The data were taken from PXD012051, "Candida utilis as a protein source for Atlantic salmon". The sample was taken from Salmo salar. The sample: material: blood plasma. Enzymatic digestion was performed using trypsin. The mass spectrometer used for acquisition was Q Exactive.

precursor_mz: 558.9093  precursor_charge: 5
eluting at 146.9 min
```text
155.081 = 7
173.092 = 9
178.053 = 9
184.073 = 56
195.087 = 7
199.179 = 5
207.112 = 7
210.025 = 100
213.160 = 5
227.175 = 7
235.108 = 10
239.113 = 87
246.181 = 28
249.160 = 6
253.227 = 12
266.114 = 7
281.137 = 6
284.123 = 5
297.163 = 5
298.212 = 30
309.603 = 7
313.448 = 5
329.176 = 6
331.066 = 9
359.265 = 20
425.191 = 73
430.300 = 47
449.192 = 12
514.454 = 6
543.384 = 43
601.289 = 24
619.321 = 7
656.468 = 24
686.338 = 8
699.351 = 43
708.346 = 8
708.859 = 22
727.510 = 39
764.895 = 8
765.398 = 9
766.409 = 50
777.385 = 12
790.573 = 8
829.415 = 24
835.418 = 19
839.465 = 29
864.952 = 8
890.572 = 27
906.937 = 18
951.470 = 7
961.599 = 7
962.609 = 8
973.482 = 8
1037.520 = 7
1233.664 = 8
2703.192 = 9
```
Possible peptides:
  THWPVSENHLLTLEATAYALLALVK (confidence 99%)
Modified residues: none | Elemental formula: C130H204N32O36 | Backbone bonds with an ion: 14 of 24 | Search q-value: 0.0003 | Protein match: Complement C3 isoform X1 (LOC106564830, A0A1S3L7F1) | Position in protein: 1207-1231 | Species: Salmo salar | Neutral mass: 2789.510 Da | Order not shown by the fragments: T1-H2, P4-S6, E7-L10, L11-L13, A15-T16, V24-K25
Ions assigned:
```text
155.081 = 7 int. AT-H2O
173.092 = 9 int. AT
178.053 = 9 ?
184.073 = 56 ?
195.087 = 7 ?
199.179 = 5 int. LL-CO
207.112 = 7 int. AY-CO
210.025 = 100 ?
213.160 = 5 int. LV
227.175 = 7 int. LL
235.108 = 10 int. AY
239.113 = 87 b2
246.181 = 28 y2
249.160 = 6 ?
253.227 = 12 ?
266.114 = 7 ?
281.137 = 6 ?
284.123 = 5 ?
297.163 = 5 ?
298.212 = 30 int. ALL
309.603 = 7 ?
313.448 = 5 ?
329.176 = 6 ?
331.066 = 9 ?
359.265 = 20 y3
425.191 = 73 b3
430.300 = 47 y4
449.192 = 12 ?
514.454 = 6 ?
543.384 = 43 y5
601.289 = 24 b10^2
619.321 = 7 ?
656.468 = 24 y6
686.338 = 8 ?
699.351 = 43 b12-H2O^2
708.346 = 8 b6
708.859 = 22 ?
727.510 = 39 y7
764.895 = 8 b13^2
765.398 = 9 b13^2+i
766.409 = 50 ?
777.385 = 12 ?
790.573 = 8 ?
829.415 = 24 b14^2
835.418 = 19 ?
839.465 = 29 ?
864.952 = 8 ?
890.572 = 27 y8
906.937 = 18 ?
951.470 = 7 ?
961.599 = 7 y9
962.609 = 8 y9+i
973.482 = 8 ?
1037.520 = 7 ?
1233.664 = 8 ?
2703.192 = 9 ?
```